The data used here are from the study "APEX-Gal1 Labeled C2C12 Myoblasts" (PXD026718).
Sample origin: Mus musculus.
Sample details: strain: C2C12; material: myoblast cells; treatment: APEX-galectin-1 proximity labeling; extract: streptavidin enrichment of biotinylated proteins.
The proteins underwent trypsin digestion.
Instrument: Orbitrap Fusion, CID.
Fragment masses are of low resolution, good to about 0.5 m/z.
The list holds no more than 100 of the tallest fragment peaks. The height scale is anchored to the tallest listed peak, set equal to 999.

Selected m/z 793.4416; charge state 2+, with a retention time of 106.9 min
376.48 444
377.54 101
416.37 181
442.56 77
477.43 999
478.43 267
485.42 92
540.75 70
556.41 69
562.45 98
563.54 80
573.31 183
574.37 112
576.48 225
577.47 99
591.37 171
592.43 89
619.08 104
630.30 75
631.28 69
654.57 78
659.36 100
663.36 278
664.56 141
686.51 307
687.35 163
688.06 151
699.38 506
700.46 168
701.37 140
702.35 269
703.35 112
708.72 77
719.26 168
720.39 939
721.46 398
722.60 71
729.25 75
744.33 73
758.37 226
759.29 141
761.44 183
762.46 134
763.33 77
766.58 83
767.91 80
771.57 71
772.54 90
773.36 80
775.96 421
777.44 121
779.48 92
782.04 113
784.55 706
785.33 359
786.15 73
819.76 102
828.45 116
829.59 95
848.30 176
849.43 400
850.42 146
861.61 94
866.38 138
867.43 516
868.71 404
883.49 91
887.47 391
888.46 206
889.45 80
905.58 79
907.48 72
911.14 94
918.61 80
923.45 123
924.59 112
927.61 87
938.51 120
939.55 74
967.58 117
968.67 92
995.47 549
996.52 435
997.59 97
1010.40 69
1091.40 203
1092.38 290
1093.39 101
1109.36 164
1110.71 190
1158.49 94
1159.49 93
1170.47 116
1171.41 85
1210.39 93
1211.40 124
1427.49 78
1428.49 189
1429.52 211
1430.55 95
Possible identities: {"IVNTYGAFGSVTK(+229.16)": "99%"}
Modifications: a TMT 6/10/11-plex tag on K13
Monoisotopic mass: 1584.8714 Da
Matched intensity: 44%
Bonds covered: 9 of 12
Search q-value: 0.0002
From protein: Lipase maturation factor 1 (Lmf1, Q3U3R4)
Position in protein: 404-416
Protein's organism: Mus musculus
Precursor neutral mass: 1584.869 Da
Annotated peaks:
376.48	y1
377.54	y1 M+1
477.43	y2
478.43	y2 M+1
573.31	b5-18
576.48	y3
577.47	y3 M+1
591.37	b5
592.43	b5 M+1
663.36	y4
702.35	b7-17 or y5-18
719.26	b7
720.39	y5
721.46	y5 M+1
784.55	prec-18^2
848.30	b8-18
866.38	b8
867.43	y6
905.58	b9-18
923.45	b9
938.51	y7
939.55	y7 M+1
995.47	y8
996.52	y8 M+1
1010.40	b10
1109.36	b11
1158.49	y9
1210.39	b12